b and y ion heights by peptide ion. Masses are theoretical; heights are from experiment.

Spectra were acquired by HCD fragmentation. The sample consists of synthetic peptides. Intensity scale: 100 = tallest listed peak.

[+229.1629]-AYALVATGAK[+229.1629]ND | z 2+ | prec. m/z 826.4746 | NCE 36
	mz:301.21 ab:81 b1
	mz:464.27 ab:58 b2
	mz:535.31 ab:89 b3
	mz:605.35 ab:20 y3
	mz:648.39 ab:100 b4
	mz:676.38 ab:11 y4
	mz:702.93 ab:28 b10++
	mz:733.40 ab:36 y5
	mz:747.46 ab:65 b5
	mz:759.96 ab:31 b11++
	mz:818.50 ab:45 b6
	mz:834.45 ab:54 y6
	mz:905.49 ab:86 y7
	mz:919.55 ab:17 b7
	mz:1004.56 ab:45 y8
	mz:1047.60 ab:6 b9
	mz:1117.64 ab:24 y9
	mz:1188.68 ab:17 y10
	mz:1351.74 ab:28 y11

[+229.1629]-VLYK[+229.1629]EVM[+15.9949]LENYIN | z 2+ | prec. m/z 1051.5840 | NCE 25
	mz:246.14 ab:2 y2
	mz:329.24 ab:4 b1
	mz:409.21 ab:1 y3
	mz:442.32 ab:2 b2
	mz:523.25 ab:1 y4
	mz:595.88 ab:1 b6++
	mz:605.39 ab:2 b3
	mz:669.40 ab:3 b7++
	mz:725.94 ab:6 b8++
	mz:765.38 ab:2 y6
	mz:790.46 ab:14 b9++
	mz:847.48 ab:22 b10++
	mz:912.41 ab:2 y7
	mz:929.02 ab:67 b11++
	mz:962.64 ab:2 b4
	mz:985.56 ab:100 b12++
	mz:1091.69 ab:2 b5
	mz:1190.75 ab:5 b6
	mz:1337.79 ab:3 b7
	mz:1450.87 ab:2 b8

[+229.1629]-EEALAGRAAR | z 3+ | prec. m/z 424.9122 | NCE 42
	mz:175.12 ab:100 y1
	mz:246.16 ab:10 y2
	mz:301.18 ab:10 y6++
	mz:317.19 ab:17 y3
	mz:357.72 ab:8 y7++
	mz:359.21 ab:31 b1
	mz:393.24 ab:20 y8++
	mz:457.76 ab:19 y9++
	mz:488.26 ab:97 b2
	mz:514.29 ab:14 b8++
	mz:559.29 ab:87 b3
	mz:601.35 ab:8 y6
	mz:672.38 ab:17 b4
	mz:714.44 ab:5 y7

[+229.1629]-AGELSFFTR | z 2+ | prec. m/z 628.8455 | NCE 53
	mz:175.12 ab:82 y1
	mz:276.17 ab:13 y2
	mz:301.21 ab:32 b1
	mz:358.23 ab:25 b2
	mz:423.24 ab:5 y3
	mz:487.27 ab:100 b3
	mz:570.30 ab:3 y4
	mz:600.36 ab:35 b4
	mz:687.39 ab:24 b5
	mz:770.42 ab:3 y6
	mz:834.46 ab:1 b6

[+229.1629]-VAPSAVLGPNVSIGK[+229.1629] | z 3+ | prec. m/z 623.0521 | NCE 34
	mz:329.24 ab:6 b1
	mz:376.28 ab:12 y1
	mz:400.28 ab:17 b2
	mz:433.30 ab:92 y2
	mz:472.29 ab:14 y7++
	mz:500.80 ab:2 y8++
	mz:546.38 ab:36 y3
	mz:557.35 ab:1 y9++
	mz:584.36 ab:5 b4
	mz:633.41 ab:100 y4
	mz:655.40 ab:50 b5
	mz:732.48 ab:14 y5
	mz:754.47 ab:71 b6
	mz:846.52 ab:6 y6
	mz:867.55 ab:51 b7
	mz:924.57 ab:44 b8
	mz:943.58 ab:12 y7
	mz:1000.60 ab:12 y8
	mz:1113.68 ab:1 y9
	mz:1135.67 ab:2 b10

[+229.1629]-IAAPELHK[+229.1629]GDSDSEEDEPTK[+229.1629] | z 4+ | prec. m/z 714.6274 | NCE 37
	mz:239.17 ab:2 y2++
	mz:287.69 ab:35 y3++
	mz:343.25 ab:10 b1
	mz:376.28 ab:35 y1
	mz:414.29 ab:13 b2
	mz:440.28 ab:8 b8+++
	mz:477.32 ab:45 y2
	mz:481.29 ab:5 b7++
	mz:485.33 ab:30 b3
	mz:497.63 ab:15 b10+++
	mz:526.64 ab:5 b11+++
	mz:564.98 ab:25 b12+++
	mz:574.38 ab:100 y3
	mz:593.99 ab:11 b13+++
	mz:637.01 ab:17 b14+++
	mz:659.92 ab:14 b8++
	mz:680.02 ab:13 b15+++
	mz:688.43 ab:2 b9++
	mz:703.42 ab:11 y4
	mz:711.42 ab:31 b5
	mz:718.36 ab:45 b16+++
	mz:745.94 ab:11 b10++
	mz:761.38 ab:8 b17+++
	mz:789.46 ab:1 b11++
	mz:818.45 ab:12 y5
	mz:824.51 ab:17 b6
	mz:846.97 ab:13 b12++
	mz:890.49 ab:3 b13++
	mz:947.49 ab:5 y6
	mz:947.97 ab:2 y13++
	mz:955.01 ab:6 b14++
	mz:961.57 ab:2 b7
	mz:1016.50 ab:1 y14++
	mz:1019.53 ab:4 b15++
	mz:1076.53 ab:2 y7
	mz:1077.04 ab:15 b16++
	mz:1141.56 ab:6 b17++

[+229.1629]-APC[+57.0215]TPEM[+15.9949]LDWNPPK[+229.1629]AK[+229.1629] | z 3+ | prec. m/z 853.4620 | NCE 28
	mz:301.21 ab:32 b1
	mz:376.28 ab:5 y1
	mz:447.31 ab:3 y2
	mz:451.32 ab:3 y4++
	mz:499.84 ab:100 y5++
	mz:556.86 ab:13 y6++
	mz:558.29 ab:3 b3
	mz:649.90 ab:41 y7++
	mz:659.34 ab:17 b4
	mz:707.42 ab:3 y8++
	mz:763.96 ab:1 y9++
	mz:804.57 ab:1 y3
	mz:837.48 ab:1 y10++
	mz:885.43 ab:5 b6
	mz:901.62 ab:8 y4
	mz:950.52 ab:4 y12++
	mz:998.68 ab:24 y5
	mz:1032.47 ab:2 b7
	mz:1112.72 ab:4 y6
	mz:1129.59 ab:8 y15++
	mz:1145.55 ab:1 b8
	mz:1260.58 ab:7 b9
	mz:1560.70 ab:2 b11

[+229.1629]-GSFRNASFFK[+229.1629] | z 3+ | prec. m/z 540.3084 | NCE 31
	mz:262.18 ab:4 y2++
	mz:287.19 ab:7 b1
	mz:339.20 ab:54 b4++
	mz:374.22 ab:11 b2
	mz:376.28 ab:71 y1
	mz:396.22 ab:29 b5++
	mz:431.74 ab:14 b6++
	mz:475.26 ab:14 b7++
	mz:523.34 ab:100 y2
	mz:622.32 ab:21 b9++
	mz:623.35 ab:7 y8++
	mz:670.41 ab:61 y3
	mz:757.44 ab:50 y4
	mz:828.48 ab:21 y5
	mz:942.52 ab:25 y6